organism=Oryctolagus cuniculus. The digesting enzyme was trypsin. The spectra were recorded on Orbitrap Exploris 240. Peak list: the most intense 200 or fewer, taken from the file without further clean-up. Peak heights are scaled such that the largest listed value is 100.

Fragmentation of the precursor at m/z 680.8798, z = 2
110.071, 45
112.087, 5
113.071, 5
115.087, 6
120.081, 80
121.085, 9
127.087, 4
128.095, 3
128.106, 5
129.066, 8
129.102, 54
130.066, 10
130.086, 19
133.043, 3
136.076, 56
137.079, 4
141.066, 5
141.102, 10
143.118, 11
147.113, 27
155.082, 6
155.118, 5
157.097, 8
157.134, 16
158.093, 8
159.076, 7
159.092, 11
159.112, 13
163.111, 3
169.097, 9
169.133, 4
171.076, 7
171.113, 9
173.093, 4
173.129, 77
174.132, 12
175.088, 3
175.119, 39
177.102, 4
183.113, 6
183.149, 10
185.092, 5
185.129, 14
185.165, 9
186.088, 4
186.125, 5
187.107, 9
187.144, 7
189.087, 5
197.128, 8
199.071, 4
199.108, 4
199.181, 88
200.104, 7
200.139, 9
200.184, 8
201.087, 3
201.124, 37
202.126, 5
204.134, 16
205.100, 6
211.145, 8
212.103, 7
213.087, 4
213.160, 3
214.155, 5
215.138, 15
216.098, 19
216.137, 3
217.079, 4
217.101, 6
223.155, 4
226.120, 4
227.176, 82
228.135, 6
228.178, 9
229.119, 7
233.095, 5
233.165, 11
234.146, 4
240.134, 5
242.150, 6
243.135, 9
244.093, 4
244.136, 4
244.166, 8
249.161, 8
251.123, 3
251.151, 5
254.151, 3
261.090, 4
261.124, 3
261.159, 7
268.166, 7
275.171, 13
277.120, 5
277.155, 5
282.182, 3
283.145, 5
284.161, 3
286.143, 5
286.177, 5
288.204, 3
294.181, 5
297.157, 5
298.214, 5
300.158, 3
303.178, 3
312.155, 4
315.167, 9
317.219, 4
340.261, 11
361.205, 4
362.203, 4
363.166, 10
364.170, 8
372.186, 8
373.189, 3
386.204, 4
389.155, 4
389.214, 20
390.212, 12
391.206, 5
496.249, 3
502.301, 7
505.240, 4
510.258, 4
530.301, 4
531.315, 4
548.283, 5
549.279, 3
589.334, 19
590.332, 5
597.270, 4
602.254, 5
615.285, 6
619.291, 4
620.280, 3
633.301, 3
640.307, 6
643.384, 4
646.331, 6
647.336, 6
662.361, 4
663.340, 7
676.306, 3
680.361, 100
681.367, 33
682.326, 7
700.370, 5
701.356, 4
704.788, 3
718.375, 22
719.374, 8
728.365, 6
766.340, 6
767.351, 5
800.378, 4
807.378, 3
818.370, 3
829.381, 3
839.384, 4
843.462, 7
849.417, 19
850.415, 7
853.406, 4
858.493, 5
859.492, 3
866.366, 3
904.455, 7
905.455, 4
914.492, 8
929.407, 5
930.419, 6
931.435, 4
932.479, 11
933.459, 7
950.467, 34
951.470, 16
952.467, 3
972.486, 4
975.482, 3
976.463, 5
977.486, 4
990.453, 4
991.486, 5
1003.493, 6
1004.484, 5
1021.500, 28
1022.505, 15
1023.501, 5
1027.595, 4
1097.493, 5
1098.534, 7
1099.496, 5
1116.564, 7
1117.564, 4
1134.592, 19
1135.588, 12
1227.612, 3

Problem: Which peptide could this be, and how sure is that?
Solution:
  LLLATMESLNAGK | 0.99

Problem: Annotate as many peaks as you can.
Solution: 129.102 y1-H2O | 130.086 y1-NH3 | 147.113 y1 | 186.125 y2-H2O | 187.107 y2-NH3 | 199.181 a2 | 200.184 a2 iso1 | 204.134 y2 | 227.176 b2 | 228.178 b2 iso1 | 268.166 internal-LAT-H2O | 275.171 y3 | 286.177 internal-LAT | 297.157 internal-SLN-H2O | 298.214 internal-LLA | 315.167 internal-SLN | 340.261 b3 | 372.186 y4-NH3 | 373.189 y4-NH3 iso1 | 386.204 internal-SLNA | 389.214 y4 | 502.301 y5 | 589.334 y6 | 590.332 y6 iso1 | 643.384 b6 | 700.370 y7-H2O | 701.356 y7-NH3 | 718.375 y7 | 719.374 y7 iso1 | 849.417 y8 | 850.415 y8 iso1 | 950.467 y9 | 951.470 y9 iso1 | 952.467 y9 iso2 | 1003.493 y10-H2O | 1021.500 y10 | 1022.505 y10 iso1 | 1023.501 y10 iso2 | 1116.564 y11-H2O | 1117.564 y11-H2O iso1 | 1134.592 y11 | 1135.588 y11 iso1

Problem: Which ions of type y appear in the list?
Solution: y1, y2, y3, y4, y5, y6, y7, y8, y9, y10 and y11.

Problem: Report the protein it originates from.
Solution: Aldehyde dehydrogenase 1A1 (ALDH1A1, Q8MI17), residues 96 to 108; the same sequence is also encoded elsewhere (other genes: 1).

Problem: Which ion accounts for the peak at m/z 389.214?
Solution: mz=389.214; ion=y4; description=the last 4 residues (NAGK), charge 1+